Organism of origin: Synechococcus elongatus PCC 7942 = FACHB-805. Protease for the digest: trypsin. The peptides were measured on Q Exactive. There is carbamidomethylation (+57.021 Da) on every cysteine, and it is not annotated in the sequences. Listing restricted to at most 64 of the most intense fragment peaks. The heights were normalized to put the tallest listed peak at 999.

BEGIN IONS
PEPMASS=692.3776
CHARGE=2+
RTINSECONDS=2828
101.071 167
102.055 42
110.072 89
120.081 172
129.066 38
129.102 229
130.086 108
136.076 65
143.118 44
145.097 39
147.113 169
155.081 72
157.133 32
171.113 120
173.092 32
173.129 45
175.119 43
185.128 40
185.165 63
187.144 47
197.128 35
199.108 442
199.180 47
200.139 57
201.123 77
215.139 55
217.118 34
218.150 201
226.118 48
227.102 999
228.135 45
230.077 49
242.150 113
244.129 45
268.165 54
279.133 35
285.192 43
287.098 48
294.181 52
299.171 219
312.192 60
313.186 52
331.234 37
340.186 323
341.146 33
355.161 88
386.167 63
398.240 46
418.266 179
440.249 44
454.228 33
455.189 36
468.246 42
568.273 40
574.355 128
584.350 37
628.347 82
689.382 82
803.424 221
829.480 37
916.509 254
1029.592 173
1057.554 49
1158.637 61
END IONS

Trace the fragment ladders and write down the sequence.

Precursor m/z 692.3776 at 2+ works out to 1382.741 Da neutral mass.

y ladder (C-terminus first), start = water + proton (19.018):
y1 147.113: +128.095 = K
y2 218.150: +71.037 = A
y3 331.234: +113.084 = L/I
y4 418.266: +87.032 = S
y ion 574.355: +156.089 = a gap consistent with R, or G + V
y ion 689.382: +115.027 = D
y ion 803.424: +114.042 = N
y ion 916.509: +113.085 = L/I
y ion 1029.592: +113.083 = L/I
y ion 1158.637: +129.045 = E
The gap from the last y ion to the whole peptide (MH+) is 225.11, which corresponds to a gap consistent with P + Q

The b-ion series, read from the N-terminus, with a start of 1.007 (one proton):
b ion 129.066: +128.059 = a gap consistent with Q, or A + G
b ion 226.118: +97.052 = P
b ion 355.161: +129.043 = E
b ion 468.246: +113.085 = L/I

These singly charged ions give only part of the sequence: [gap 128.059]PELLND[gap 156.089]SLAK. Read L as L or I.

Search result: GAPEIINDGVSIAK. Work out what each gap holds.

The gap of 128.059 is GA, calculated 128.059.
The gap of 156.089 is GV, calculated 156.090.
Peptide mass: 1382.741 Da (calculated).

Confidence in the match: 99%
Annotated peaks:
  101.071 a2
  102.055 imm(E)
  129.066 b2
  129.102 y1-H2O
  130.086 y1-NH3
  147.113 y1
  200.139 y2-H2O
  201.123 y2-NH3
  218.150 y2
  226.118 b3
  244.129 int(GVS)
  287.098 int(NDG)
  331.234 y3
  340.186 int(PEI)
  355.161 b4
  386.167 int(NDGV)
  418.266 y4
  440.249 a5
  468.246 b5
  574.355 y6
  628.347 y12²⁺
  689.382 y7
  803.424 y8
  916.509 y9
  1029.592 y10
  1158.637 y11